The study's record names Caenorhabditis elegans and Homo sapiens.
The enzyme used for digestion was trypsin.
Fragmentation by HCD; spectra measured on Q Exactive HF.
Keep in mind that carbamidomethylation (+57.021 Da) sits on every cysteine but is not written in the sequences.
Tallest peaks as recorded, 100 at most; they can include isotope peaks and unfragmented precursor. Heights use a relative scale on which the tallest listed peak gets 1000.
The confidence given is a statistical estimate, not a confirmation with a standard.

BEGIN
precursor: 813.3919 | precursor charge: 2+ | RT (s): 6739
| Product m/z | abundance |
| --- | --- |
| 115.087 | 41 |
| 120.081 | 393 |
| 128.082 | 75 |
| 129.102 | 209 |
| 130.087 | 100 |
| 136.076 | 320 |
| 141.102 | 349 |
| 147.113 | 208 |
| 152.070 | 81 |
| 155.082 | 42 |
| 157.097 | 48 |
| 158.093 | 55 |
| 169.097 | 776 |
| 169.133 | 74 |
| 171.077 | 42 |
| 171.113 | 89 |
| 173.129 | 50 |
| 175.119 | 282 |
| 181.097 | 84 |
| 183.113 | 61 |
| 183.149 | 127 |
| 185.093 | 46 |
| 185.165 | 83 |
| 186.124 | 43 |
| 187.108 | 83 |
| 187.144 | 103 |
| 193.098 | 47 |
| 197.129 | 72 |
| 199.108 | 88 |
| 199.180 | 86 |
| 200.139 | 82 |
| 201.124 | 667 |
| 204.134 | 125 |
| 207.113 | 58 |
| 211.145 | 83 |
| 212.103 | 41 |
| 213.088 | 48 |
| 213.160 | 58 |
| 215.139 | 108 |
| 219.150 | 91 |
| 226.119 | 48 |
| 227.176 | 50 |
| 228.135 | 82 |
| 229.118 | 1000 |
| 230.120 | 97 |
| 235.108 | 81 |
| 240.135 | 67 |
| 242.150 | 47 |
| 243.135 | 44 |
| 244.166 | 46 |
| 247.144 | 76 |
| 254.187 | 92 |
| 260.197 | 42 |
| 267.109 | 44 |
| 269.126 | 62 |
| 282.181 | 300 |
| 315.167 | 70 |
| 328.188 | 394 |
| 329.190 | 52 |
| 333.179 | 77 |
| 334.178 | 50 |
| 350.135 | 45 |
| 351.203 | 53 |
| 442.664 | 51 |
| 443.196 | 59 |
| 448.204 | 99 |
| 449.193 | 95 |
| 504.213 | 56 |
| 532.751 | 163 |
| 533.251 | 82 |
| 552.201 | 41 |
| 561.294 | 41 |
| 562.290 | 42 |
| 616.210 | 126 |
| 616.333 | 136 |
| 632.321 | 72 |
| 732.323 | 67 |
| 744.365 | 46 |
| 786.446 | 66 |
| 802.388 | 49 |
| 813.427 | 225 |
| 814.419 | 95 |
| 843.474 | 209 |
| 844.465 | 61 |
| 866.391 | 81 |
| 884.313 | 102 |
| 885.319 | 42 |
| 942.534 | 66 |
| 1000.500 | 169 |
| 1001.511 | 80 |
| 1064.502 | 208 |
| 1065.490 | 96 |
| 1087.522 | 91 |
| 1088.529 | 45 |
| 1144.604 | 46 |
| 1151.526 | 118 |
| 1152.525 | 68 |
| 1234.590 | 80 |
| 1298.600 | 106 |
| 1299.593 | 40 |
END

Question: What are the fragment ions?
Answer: {"147.113": "y1", "204.134": "y2", "333.179": "y3", "448.204": "y4", "561.294": "y5", "632.321": "y6", "866.391": "y8", "1064.502": "y10", "532.751": "y10²⁺", "1151.526": "y11", "1298.600": "y12", "229.118": "b2", "328.188": "b3", "562.290": "b5", "1065.490": "b10", "129.102": "y1-H2O", "130.087": "y1-NH3", "186.124": "y2-H2O", "187.108": "y2-NH3", "315.167": "y3-H2O", "1000.500": "y10-CH4SO", "1087.522": "y11-CH4SO", "1234.590": "y12-CH4SO", "201.124": "a2", "334.178": "VFS internal", "504.213": "PTSM[Oxidation]A internal", "120.081": "imm F", "230.120": "b2 isotope", "329.190": "b3 isotope", "533.251": "y10²⁺ isotope", "1001.511": "y10-CH4SO isotope", "1088.529": "y11-CH4SO isotope", "1152.525": "y11 isotope", "1299.593": "y12 isotope"}

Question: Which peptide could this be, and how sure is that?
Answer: DLVFSPTSM[Oxidation]AIDEGK
P(correct): 0.99

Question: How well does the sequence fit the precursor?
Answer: Calculated m/z 813.3900 implies an error of +2.3 ppm.

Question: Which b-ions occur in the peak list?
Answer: b2, b3, b5 and b10.